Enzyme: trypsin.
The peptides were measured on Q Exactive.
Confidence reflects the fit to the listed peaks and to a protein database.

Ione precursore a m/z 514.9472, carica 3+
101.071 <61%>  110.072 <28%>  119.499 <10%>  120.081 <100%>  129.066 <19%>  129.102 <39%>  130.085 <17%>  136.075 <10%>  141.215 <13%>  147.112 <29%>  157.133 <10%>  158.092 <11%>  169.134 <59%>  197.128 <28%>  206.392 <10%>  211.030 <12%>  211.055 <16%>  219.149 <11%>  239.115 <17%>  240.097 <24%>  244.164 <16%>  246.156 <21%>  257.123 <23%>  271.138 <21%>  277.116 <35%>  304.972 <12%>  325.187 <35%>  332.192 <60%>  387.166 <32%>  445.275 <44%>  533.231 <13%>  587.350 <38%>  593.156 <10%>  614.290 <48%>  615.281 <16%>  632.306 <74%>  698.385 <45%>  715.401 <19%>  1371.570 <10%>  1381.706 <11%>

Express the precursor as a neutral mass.
A neutral mass of 1541.820 Da follows from (m/z − 1.00728) × 3.

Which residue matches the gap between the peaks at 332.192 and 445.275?
Difference 113.083, in line with leucine or isoleucine (L/I) (residue mass 113.084).

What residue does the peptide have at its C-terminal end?
It is lysine (K).

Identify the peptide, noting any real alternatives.
QQFEVPVQAAIGQK
Probability: 0.99

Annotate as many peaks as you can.
120.08 = imm(F) | 632.31 = b5 | 101.07 = a1 | 332.19 = y3 | 169.13 = internal VP-28 | 614.29 = b5-18 | 698.39 = y7-17 | 445.28 = y4 | 129.10 = y1-18 | 587.35 = y6 | 325.19 = internal PVQ | 277.12 = internal FE | 387.17 = b3-17 | 147.11 = y1 | 197.13 = internal VP | 240.10 = b2-17 | 257.12 = b2 | 271.14 = internal QAA | 715.40 = y7 | 239.12 = b2-18 | 130.09 = y1-17 | 615.28 = b5-17 | 533.23 = b4

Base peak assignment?
Ion imm(F) is the peak at m/z 120.081: the immonium ion of phenylalanine.

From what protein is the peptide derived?
Elongation factor 4 (lepA, P37949), residues 533 to 546.

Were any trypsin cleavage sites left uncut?
Missed cleavages: none.

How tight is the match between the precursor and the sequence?
-0.3 ppm, based on a calculated m/z of 514.9473.